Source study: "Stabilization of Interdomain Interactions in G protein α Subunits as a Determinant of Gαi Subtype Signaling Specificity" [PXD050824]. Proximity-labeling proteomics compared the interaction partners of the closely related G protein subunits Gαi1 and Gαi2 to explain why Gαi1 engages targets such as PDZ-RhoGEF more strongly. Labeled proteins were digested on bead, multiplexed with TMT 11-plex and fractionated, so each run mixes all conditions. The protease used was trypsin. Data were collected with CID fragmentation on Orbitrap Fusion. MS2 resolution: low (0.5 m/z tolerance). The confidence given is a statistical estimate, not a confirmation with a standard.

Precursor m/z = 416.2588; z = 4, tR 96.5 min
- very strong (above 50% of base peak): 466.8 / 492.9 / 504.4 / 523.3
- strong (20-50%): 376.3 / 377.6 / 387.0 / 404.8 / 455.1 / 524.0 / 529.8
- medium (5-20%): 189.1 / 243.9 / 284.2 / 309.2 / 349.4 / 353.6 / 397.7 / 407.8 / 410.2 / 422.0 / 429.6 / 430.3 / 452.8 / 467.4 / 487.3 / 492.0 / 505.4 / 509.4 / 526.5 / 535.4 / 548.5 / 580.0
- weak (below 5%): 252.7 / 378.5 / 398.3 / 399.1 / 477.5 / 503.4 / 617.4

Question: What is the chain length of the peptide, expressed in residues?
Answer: The peptide has 10 residues.

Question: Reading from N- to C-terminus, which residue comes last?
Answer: The residue is lysine (K).

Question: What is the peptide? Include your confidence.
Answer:
1) (+229.16)-SLHLDHIIQK(+229.16) (prob. 99%)

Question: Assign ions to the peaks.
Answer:
252.7 → y2²⁺
309.2 → y3²⁺
349.4 → b7³⁺
376.3 → y1
387.0 → b8³⁺
398.3 → b5²⁺
430.3 → b2
466.8 → b6²⁺
487.3 → y2-NH3
492.0 → y6²⁺
504.4 → y2
505.4 → y2+i
523.3 → b7²⁺
548.5 → y7²⁺
580.0 → b8²⁺
617.4 → y3

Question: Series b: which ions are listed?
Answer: b2, b5, b6, b7 and b8.